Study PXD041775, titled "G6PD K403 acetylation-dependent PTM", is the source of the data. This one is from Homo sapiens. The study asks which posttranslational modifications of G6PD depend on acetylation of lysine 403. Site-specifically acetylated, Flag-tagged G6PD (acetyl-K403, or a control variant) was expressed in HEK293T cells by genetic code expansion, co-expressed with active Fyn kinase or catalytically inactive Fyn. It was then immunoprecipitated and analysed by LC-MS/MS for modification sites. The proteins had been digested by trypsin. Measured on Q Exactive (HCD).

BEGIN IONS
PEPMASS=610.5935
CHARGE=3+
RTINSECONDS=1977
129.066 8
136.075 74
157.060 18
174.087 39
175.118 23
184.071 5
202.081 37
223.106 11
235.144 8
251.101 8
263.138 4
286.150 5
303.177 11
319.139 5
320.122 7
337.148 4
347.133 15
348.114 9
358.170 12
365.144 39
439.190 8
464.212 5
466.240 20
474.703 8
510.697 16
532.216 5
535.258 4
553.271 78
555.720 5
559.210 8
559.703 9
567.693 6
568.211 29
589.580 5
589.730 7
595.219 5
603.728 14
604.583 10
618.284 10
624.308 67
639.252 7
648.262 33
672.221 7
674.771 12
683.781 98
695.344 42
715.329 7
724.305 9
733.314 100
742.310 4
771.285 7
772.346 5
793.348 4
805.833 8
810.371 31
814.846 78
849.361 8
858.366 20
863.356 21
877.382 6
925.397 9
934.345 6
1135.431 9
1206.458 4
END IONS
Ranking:
1) NSYVAGQYDDAASYQR with a sodium ion in place of a proton (+21.982 Da) (unlocalised) - fairly high, 90%
Marked peaks:
129.066	internal AG
136.075	imm Y
174.087	a(2)
175.118	y(1)
184.071	b(2)-H2O
202.081	b(2)
223.106	internal SY-CO
235.144	internal YV-CO
251.101	internal SY
263.138	internal YV
286.150	y(2)-NH3
303.177	y(2)
337.148	a(3)
347.133	b(3)-H2O
348.114	b(3)-NH3
365.144	b(3)
464.212	b(4)
466.240	y(3)
535.258	y(4)-H2O
553.271	y(4)
555.720	y(9)²⁺
604.583	p-H2O³⁺
624.308	y(5)
639.252	y(11)-H2O²⁺
648.262	y(11)²⁺
674.771	y(12)-H2O²⁺
683.781	y(12)²⁺
695.344	y(6)
724.305	y(13)-H2O²⁺
733.314	y(13)²⁺
793.348	y(7)-NH3
805.833	y(14)-H2O²⁺
810.371	y(7)
814.846	y(14)²⁺
849.361	y(15)-H2O²⁺
858.366	y(15)²⁺
1135.431	b(10)
1206.458	b(11)